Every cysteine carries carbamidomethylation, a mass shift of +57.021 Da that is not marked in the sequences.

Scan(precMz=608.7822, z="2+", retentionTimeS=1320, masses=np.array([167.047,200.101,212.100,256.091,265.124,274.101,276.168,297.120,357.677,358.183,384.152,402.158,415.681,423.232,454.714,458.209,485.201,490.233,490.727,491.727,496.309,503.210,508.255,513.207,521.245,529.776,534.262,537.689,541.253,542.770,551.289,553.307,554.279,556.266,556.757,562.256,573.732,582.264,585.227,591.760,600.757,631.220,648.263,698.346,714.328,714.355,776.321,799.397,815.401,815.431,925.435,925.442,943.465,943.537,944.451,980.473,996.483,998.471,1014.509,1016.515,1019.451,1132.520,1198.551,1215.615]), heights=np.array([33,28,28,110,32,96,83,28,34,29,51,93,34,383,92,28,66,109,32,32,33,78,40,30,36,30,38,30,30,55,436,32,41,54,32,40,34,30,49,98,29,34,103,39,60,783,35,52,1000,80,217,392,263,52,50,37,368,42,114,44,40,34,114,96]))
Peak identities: 276.168 -> y2+, 423.232 -> y3+, 551.289 -> y4+, 714.355 -> y5+, 357.677 -> y5++, 815.401 -> y6+, 943.465 -> y7+, 1014.509 -> y8+, 274.101 -> b3+, 402.158 -> b4+, 503.210 -> b5+, 534.262 -> y4-NH3+, 925.442 -> y7-H2O+, 996.483 -> y8-H2O+, 256.091 -> b3-H2O+, 384.152 -> b4-H2O+, 485.201 -> b5-H2O+, 648.263 -> b6-H2O+, 776.321 -> b7-H2O+, 200.101 -> int. AQ
Likeliest peptide: DSAQTYQFTR
Assignment confidence: confident
Other contenders: nothing close
Mods: none
Monoisotopic mass: 1215.5520 Da
Precursor mass error: -1.8 ppm
Share of listed intensity explained: 68%
Cleavages seen: 7 of 9
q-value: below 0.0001
Protein match: Acetyl-CoA acetyltransferase (CCNA_00938, A0A0H3C4Z7)
Location: 167-176
Peptide ends: one end was not made by the enzyme
Residues whose order the peaks leave open: D1-S2, T9-R10

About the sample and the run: The specimen is from Caulobacter vibrioides NA1000. Experimental condition: strain: NA1000; medium: PYE. Digestion of the proteins employed trypsin. Run on timsTOF Pro.